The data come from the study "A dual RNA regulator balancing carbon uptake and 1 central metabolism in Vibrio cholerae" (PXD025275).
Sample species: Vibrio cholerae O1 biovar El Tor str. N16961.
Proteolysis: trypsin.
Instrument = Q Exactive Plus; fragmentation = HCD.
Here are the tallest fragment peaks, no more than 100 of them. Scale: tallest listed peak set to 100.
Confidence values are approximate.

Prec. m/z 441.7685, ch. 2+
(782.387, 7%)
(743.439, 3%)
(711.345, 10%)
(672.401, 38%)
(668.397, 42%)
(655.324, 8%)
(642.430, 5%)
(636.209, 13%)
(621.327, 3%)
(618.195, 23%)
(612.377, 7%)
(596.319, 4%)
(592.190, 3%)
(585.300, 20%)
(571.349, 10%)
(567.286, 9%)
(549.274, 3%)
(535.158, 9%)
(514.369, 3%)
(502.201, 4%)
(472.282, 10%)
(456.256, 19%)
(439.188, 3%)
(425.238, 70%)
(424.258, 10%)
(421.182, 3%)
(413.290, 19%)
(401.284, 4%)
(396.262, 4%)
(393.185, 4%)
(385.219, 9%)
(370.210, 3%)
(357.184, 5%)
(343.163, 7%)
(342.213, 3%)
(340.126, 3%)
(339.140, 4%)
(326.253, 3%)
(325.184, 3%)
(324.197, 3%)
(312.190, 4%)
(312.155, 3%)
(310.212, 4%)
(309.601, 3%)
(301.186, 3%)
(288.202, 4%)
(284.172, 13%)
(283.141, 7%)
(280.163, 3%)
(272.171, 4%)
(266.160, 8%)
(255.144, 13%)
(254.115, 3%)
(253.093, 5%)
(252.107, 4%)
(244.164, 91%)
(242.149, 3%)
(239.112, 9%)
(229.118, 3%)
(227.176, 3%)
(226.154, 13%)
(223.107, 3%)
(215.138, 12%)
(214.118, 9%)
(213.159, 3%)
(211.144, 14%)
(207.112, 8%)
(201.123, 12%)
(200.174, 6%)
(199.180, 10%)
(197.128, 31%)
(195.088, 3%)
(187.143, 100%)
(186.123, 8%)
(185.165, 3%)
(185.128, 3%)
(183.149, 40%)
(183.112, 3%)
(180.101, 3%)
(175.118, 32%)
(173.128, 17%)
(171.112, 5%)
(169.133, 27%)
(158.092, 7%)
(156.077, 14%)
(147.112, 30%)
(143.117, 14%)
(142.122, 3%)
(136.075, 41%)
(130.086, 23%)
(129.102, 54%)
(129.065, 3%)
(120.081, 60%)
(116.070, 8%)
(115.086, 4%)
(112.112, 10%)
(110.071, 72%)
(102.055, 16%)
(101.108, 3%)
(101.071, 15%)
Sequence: TLPVIDPK [near certain]
Mods: none; Molecular formula: C41H71N9O12; Monoisotopic mass: 881.5222 Da; Share of listed intensity explained: 36%; Bond coverage: 4 of 7; Protein match: Polymerase nucleotidyl transferase domain-containing protein (VC_1210, Q9KSP6); Position in protein: 11-18; Protein's organism: Vibrio cholerae; Observed mass: 881.522 Da; Order not fixed by the main ion series: T1-L2, V4-D6
Interpreted peaks: y1 = 147.112; y2 = 244.164; y5 = 571.349; y6 = 668.397; b2 = 215.138; b3 = 312.190; y1-H2O = 129.102; y1-NH3 = 130.086; y2-H2O = 226.154; b2-H2O = 197.128; a2 = 187.143; LPV internal = 310.212; PVID internal = 425.238; imm. K = 101.108